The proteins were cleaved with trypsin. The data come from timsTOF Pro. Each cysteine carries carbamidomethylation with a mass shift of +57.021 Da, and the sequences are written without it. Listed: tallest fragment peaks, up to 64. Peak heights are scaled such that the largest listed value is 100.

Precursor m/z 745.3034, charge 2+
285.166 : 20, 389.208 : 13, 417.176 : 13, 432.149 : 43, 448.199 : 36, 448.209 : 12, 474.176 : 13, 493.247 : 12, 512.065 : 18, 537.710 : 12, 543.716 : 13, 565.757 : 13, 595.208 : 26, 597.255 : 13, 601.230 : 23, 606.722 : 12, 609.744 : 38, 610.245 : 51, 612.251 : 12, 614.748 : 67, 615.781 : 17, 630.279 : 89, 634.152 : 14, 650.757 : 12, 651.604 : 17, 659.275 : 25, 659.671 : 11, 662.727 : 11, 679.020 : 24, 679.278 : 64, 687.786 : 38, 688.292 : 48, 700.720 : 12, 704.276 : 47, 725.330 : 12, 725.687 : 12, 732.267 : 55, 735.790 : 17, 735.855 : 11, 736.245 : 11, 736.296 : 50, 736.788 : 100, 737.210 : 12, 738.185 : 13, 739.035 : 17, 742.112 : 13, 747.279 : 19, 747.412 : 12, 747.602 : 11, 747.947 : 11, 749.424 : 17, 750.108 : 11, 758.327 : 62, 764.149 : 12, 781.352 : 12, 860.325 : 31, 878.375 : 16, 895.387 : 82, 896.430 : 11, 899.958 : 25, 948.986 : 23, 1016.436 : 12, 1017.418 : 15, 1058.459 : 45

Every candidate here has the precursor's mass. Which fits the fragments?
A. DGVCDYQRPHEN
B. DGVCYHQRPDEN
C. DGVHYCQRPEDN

B

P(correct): 99%
Ion assignments:
285.166 internal QR
432.149 b_4
448.209 y_7^2+
474.176 y_4
595.208 b_5
601.230 y_9-NH3^2+
609.744 y_9^2+
610.245 y_9^2+ isotope
614.748 b_10^2+
630.279 y_5
650.757 y_10-NH3^2+
659.275 y_10^2+
679.278 b_11^2+
687.786 y_11^2+
688.292 y_11^2+ isotope
704.276 a_6
732.267 b_6
736.296 precursor-H2O^2+
736.788 precursor-NH3^2+
758.327 y_6
860.325 b_7
878.375 y_7-NH3
895.387 y_7
1016.436 b_8
1058.459 y_8